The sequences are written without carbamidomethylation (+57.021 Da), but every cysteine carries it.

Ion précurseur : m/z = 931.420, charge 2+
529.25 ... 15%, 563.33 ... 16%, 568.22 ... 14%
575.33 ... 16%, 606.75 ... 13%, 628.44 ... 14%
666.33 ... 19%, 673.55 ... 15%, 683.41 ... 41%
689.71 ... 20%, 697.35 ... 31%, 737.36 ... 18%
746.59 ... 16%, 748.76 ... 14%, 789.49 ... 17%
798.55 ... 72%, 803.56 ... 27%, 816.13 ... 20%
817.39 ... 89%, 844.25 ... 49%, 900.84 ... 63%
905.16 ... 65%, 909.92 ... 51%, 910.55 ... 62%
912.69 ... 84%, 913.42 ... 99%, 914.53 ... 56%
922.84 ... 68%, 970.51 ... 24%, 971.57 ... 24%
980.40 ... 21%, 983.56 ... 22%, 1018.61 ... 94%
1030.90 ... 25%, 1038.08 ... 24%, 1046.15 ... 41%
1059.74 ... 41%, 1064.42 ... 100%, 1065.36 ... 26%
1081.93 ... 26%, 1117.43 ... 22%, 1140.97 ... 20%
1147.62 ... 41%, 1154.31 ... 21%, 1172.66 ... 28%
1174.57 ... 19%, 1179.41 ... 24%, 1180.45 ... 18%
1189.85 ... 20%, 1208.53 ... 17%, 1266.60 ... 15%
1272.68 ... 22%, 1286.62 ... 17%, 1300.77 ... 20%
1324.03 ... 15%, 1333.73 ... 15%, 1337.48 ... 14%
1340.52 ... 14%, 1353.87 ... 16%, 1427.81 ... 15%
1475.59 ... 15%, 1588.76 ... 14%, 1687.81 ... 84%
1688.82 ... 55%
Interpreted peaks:
1064.42 → b9
1018.61 → y9
817.39 → y14(2+)
1687.81 → b15
798.55 → y7
922.84 → parent-18(2+)
1688.82 → b15 isotope
844.25 → b7
683.41 → y6
1147.62 → y10
697.35 → b6-18
1065.36 → b9 isotope
1179.41 → b10
666.33 → y6-17
1180.45 → b10 isotope
1475.59 → b13
1333.73 → y11
529.25 → b5
1588.76 → b14
Rank 1: (fo)-SNPDSWEGYDPAQLVR, 0.75; else S(fo)NPDSWEGYDPAQLVR, 0.10
Measured neutral mass: 1860.825 Da

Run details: The sample was sourced from Arabidopsis thaliana. The protease used was trypsin. The mass spectrometer used for acquisition was LTQ Orbitrap Velos. Fragment m/z values are accurate only to about 0.5.